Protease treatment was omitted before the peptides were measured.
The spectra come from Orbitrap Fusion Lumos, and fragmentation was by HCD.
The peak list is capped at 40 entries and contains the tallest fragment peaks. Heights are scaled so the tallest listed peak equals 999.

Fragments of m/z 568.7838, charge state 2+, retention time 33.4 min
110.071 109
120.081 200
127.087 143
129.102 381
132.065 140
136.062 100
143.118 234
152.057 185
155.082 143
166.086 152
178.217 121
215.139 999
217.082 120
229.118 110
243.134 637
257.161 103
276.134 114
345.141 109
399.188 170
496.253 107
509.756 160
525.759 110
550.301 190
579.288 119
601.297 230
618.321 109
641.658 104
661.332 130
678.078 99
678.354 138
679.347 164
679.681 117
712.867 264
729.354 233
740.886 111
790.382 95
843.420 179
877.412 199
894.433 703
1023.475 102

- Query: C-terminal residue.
  It is phenylalanine (F).

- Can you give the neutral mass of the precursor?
  The value is 1135.553 Da, the product of (m/z − 1.00728) and 2.

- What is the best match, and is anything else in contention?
  1. LESEQKQQF	0.99

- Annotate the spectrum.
  a2 = 215.139; y7 = 894.433; b2 = 243.134; imm. F = 120.081; y7-17 = 877.412; y4 = 550.301; b7 = 843.420; y1 = 166.086; y5 = 678.354; y5-17 = 661.332; int. ES = 217.082; y2-18 = 276.134; int. SEQ = 345.141; int. QK = 257.161; y8 = 1023.475

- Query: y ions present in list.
  y1, y4, y5, y7 and y8.

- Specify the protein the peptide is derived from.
  E3 ubiquitin-protein ligase DTX3L (DTX3L, Q8TDB6), residues 193 to 201.

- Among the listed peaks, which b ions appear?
  b2 and b7.

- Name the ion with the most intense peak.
  The peak at m/z 215.139 is the ion a2, which here means the first 2 residues (LE), charge 1+, minus CO.